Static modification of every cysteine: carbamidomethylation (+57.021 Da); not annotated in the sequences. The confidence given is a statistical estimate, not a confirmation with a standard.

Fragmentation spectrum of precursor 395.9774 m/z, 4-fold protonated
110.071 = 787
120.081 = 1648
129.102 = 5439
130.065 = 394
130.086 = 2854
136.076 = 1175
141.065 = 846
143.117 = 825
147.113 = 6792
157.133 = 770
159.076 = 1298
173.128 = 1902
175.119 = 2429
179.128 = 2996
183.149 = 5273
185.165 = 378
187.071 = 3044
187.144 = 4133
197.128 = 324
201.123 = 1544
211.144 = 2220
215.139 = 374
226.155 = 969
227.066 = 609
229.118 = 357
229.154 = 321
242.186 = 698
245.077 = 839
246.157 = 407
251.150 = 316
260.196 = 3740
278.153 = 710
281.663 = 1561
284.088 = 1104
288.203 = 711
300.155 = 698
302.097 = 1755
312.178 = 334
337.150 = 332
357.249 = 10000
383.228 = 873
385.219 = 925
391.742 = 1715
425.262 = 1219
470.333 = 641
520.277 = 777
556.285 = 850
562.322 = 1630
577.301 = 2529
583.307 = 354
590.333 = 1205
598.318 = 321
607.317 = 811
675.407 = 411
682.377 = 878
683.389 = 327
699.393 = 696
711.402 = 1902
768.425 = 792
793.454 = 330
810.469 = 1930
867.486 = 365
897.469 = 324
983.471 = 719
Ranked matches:
#1 KPKEDLVGEDLPLK - near certain
Modifications: none | Formula: C71H121N17O23 | Error: -1.0 ppm | Intensity explained: 46% | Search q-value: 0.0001 | Order not fixed by the main ion series: K1-P2, K3-D5, E9-D10
Matched peaks: 147.113 is y1; 260.196 is y2; 357.249 is y3; 179.128 is y3++; 470.333 is y4; 226.155 is b2; 598.318 is b5; 711.402 is b6; 810.469 is b7; 867.486 is b8; 556.285 is b10++; 129.102 is y1-H2O; 130.086 is y1-NH3; 242.186 is y2-H2O; 284.088 is int. GED-H2O; 302.097 is int. GED; 583.307 is int. PKEDL; 682.377 is int. PKEDLV

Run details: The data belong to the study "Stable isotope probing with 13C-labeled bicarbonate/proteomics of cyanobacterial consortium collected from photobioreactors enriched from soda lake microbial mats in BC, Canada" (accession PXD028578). Digest: trypsin. Fragmentation: HCD; instrument: Q Exactive.